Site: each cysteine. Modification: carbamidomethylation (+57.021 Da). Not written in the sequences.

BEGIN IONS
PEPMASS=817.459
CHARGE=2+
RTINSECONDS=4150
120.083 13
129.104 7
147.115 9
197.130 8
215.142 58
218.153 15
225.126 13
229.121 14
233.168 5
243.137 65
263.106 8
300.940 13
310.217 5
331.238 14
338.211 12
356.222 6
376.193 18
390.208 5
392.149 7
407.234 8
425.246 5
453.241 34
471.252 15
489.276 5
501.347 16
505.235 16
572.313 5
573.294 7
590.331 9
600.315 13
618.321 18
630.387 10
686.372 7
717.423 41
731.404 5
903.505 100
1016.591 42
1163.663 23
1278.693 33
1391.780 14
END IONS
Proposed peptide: ELLDFIWSEGLLAK
Match probability: 99%
PTMs: none | Monoisotopic mass: 1632.8763 Da | Cleavages seen: 11 of 13 | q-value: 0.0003 | Observed mass: 1632.903 Da | Residues the ladder does not order: E1-L2, G10-L11
Labelled peaks:
120.08 imm(F)
129.10 y1-H2O
147.12 y1
215.14 a2
218.15 y2
225.13 b2-H2O
229.12 internal-LD
243.14 b2
263.11 internal-DF
331.24 y3
338.21 b3-H2O
356.22 b3
376.19 internal-LDF
453.24 b4-H2O
471.25 b4
489.28 internal-LLDF
501.35 y5
600.32 b5-H2O
618.32 b5
630.39 y6
717.42 y7
731.40 b6
903.51 y8
1016.59 y9
1163.66 y10
1278.69 y11
1391.78 y12

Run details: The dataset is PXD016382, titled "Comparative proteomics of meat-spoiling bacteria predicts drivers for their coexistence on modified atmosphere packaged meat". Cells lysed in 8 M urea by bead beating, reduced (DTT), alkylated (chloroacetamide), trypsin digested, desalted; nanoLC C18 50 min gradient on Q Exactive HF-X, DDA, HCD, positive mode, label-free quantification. Recorded for this sample: material: bacterial cells; medium: meat simulation medium; time: exponential growth phase. enzyme=trypsin. The mass spectrometer used was Q Exactive HF-X, with HCD as the fragmentation method.